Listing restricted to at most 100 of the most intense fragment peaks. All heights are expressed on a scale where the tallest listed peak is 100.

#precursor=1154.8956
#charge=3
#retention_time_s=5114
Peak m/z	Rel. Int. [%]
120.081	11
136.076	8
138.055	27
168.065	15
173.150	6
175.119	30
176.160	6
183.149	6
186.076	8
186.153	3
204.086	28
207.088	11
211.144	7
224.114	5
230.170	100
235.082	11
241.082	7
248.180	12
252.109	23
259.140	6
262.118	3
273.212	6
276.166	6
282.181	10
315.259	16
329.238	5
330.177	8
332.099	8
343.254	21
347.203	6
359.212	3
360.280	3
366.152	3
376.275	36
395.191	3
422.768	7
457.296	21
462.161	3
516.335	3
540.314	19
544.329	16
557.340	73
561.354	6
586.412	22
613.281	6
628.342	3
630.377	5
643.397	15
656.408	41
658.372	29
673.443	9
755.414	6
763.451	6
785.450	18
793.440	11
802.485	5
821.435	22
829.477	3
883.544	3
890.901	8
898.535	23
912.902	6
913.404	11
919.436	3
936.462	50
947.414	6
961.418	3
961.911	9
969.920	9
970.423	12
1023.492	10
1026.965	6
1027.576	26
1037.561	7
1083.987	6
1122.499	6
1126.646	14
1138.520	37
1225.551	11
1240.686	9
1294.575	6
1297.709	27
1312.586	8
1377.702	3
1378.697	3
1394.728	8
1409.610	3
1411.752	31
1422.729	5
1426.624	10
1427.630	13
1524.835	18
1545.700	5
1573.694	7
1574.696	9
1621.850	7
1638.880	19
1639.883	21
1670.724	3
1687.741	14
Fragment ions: 175.12 = y1, 276.17 = y2, 347.20 = y3, 557.34 = y5, 656.41 = y6, 785.45 = y7, 898.54 = y8, 1027.58 = y9, 1126.65 = y10, 1240.69 = y11, 1297.71 = y12, 1411.75 = y13, 1524.84 = y14, 1638.88 = y15, 343.25 = b1, 457.30 = b2, 544.33 = b3, 658.37 = b4, 821.44 = b5, 936.46 = b6, 1023.49 = b7, 1138.52 = b8, 1225.55 = b9, 1312.59 = b10, 1426.62 = b11, 1573.69 = b12, 1687.74 = b13, 912.90 = b14²⁺, 969.92 = b15²⁺, 259.14 = y2-NH3, 330.18 = y3-NH3, 540.31 = y5-NH3, 1394.73 = y13-NH3, 1621.85 = y15-NH3, 919.44 = b6-NH3, 1294.58 = b10-H2O, 1409.61 = b11-NH3, 1670.72 = b13-NH3, 961.42 = b15-NH3²⁺, 315.26 = a1, 516.34 = a3, 630.38 = a4, 793.44 = a5, 1545.70 = a12, 183.15 = int PL-CO, 211.14 = int PL, 224.11 = int NH-CO, 252.11 = int NH, 262.12 = int NF, 282.18 = int PLA, 366.15 = int NHN, 120.08 = immonium F, 136.08 = immonium Y, 230.17 = whole tag, 913.40 = b14²⁺ M+1, 970.42 = b15²⁺ M+1, 1427.63 = b11 M+1, 1574.70 = b12 M+1, 1639.88 = y15 M+1
Best candidate: [TMT6plex]-LNSNYDSDSSNFNHNLNGNVEIEVPLATR, 99%
Mods: a TMT 6/10/11-plex tag on the N-terminus | Calculated monoisotopic mass: 3461.6650 Da | Error: -0.0 ppm | Cleavages seen: 27 of 28 | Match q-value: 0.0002 | Taxon: Drosophila melanogaster | Measured neutral mass: 3461.665 Da | Residues whose order the peaks leave open: P25-L26

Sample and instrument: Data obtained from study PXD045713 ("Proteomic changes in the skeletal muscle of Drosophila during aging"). In terms of species, the sample is from Drosophila melanogaster. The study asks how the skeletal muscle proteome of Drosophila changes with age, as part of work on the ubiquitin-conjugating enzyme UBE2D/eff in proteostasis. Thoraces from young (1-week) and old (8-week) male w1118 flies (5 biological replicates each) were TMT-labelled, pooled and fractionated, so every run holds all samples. Experimental condition: run type: fraction series; strain: w1118; material: thorax (skeletal muscle), male; mixed conditions: age 1 week and 8 weeks; fraction: 13. Enzyme: trypsin. MS instrument: Orbitrap Fusion | fragmentation: HCD.